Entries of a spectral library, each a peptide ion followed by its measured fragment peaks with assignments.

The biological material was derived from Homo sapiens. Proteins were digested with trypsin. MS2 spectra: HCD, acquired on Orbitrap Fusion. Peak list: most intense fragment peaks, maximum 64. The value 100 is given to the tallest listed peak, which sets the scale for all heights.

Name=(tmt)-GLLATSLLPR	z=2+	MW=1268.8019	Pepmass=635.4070
m/z	rel_int [%]	annotation
230.170	100	cleaved tag
248.180	70
1112.680	69
772.475	55	b(6)
255.144	55	y(2)-NH3
376.275	45
885.560	35	b(7)
400.275	31	b(2)
272.171	30	y(2)
754.464	28	b(6)-H2O
287.191	27	b(1)
1111.675	27
513.359	25	b(3)
120.080	25
175.118	23	y(1)
584.395	23	b(4)
1040.643	20
372.280	19	a(2)
613.390	19
757.458	19	y(7)
870.540	18	y(8)
867.546	18	b(7)-H2O
433.295	18
504.334	18
685.444	18	b(5)
564.339	17
617.420	16
998.644	15	b(8)
686.424	14	y(6)
136.075	13
140.081	12
377.736	12
226.271	12
558.851	12
368.731	11
158.092	10	y(1)-NH3
585.380	10
188.159	10
841.501	10
197.128	10
509.321	9
667.433	9	b(5)-H2O
552.814	9
626.398	9	precursor-H2O++
338.207	8
983.625	8	y(9)
495.326	7
212.138	7
615.398	7
528.290	7
815.408	7
677.411	7
857.558	7
186.153	7
487.310	7
641.418	7
369.240	6
790.507	6
175.156	6
385.255	6	y(3)
251.150	6
368.227	6	y(3)-NH3
1095.671	6
457.297	6
END
Certainty: very strong

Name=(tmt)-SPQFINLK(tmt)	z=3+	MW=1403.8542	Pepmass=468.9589
m/z	rel_int [%]	annotation
120.080	100	imm. F
542.312	96	b(3)
603.401	56	y(3)
376.275	56	y(1)
689.381	41	b(4)
230.170	30	cleaved tag
661.387	30	a(4)
317.201	30	b(1)
431.280	24
489.359	23	y(2)
514.317	19	a(3)
586.375	15	y(3)-NH3
193.633	14
200.139	7	int. IN-CO
614.368	6
271.658	5
716.491	5	y(4)
228.134	5	int. IN
233.165	5
226.286	5
471.822	4
672.353	4	b(4)-NH3
226.255	4
289.207	4	a(1)
226.118	4	int. PQ
499.343	3
802.465	3	b(5)
699.463	3	y(4)-NH3
541.314	3
155.118	3
248.180	3
644.356	3
136.075	2
700.438	2
645.386	2
373.187	2	int. PQF
183.112	2
141.102	2
188.159	2
375.271	2
384.242	2
688.376	2
352.255	2
386.257	2	a(2)
257.663	2
175.118	2
414.256	2	b(2)
173.149	2
229.166	2
316.202	2
175.156	2
457.826	1
207.631	1
331.255	1
430.282	1
350.758	1
158.092	1
585.387	1	y(3)-H2O
343.256	1
863.567	1
916.496	1
285.678	1
247.193	1
186.153	1
END
Certainty: very strong